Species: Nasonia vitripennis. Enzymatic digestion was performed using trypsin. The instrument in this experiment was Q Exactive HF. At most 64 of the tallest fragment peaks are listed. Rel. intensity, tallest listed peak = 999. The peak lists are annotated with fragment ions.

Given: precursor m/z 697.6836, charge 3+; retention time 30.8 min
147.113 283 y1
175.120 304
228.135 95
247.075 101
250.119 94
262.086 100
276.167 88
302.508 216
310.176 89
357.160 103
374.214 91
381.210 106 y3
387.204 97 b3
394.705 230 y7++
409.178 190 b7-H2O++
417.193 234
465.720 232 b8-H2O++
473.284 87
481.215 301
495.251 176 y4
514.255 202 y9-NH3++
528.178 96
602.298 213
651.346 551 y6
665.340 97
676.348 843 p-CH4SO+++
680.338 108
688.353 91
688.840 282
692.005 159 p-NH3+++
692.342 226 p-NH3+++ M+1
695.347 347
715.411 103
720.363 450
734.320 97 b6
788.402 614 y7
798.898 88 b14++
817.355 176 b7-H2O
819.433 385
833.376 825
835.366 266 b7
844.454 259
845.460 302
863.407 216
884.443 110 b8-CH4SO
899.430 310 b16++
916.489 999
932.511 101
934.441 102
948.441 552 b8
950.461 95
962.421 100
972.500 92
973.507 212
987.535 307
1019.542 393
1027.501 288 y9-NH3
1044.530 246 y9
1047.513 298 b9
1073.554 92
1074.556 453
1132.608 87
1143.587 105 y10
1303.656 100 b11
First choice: TREEM[Oxidation]ATLVQQHGVNSFK
Posterior probability: 99%
Chemical formula: C88H143N27O30S | Share of listed intensity explained: 43% | Cleavages seen: 11 of 17 | Precursor neutral mass: 2090.029 Da | Residues the ladder does not order: T1-E3, E4-A6, G13-V14